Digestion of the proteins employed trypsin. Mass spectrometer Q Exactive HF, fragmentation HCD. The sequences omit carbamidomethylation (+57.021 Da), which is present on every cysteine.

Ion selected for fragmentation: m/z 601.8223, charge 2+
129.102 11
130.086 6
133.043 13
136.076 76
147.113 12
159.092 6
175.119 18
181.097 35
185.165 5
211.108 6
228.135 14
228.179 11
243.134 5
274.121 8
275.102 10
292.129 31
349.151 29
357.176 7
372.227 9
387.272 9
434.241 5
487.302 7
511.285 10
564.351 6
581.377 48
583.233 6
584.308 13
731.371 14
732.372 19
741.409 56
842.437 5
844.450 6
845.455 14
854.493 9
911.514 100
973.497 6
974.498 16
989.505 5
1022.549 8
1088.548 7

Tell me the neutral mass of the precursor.
From (m/z − 1.00728) × 2 we get 1201.630 Da.

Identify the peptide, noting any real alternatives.
YQGICPPVLR (confidence 99%)

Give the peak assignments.
133.043 (imm(C(cam))), 136.076 (imm(Y)), 175.119 (y1+), 274.121 (b2-H2O+), 275.102 (b2-NH3+), 292.129 (b2+), 349.151 (b3+), 387.272 (y3+), 564.351 (y5-NH3+), 581.377 (y5+), 741.409 (y6+), 854.493 (y7+), 911.514 (y8+), 1022.549 (y9-NH3+)

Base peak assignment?
What appears at m/z 911.514 is y8+, namely the last 8 residues (GICPPVLR), charge 1+.

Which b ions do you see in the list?
b2 and b3.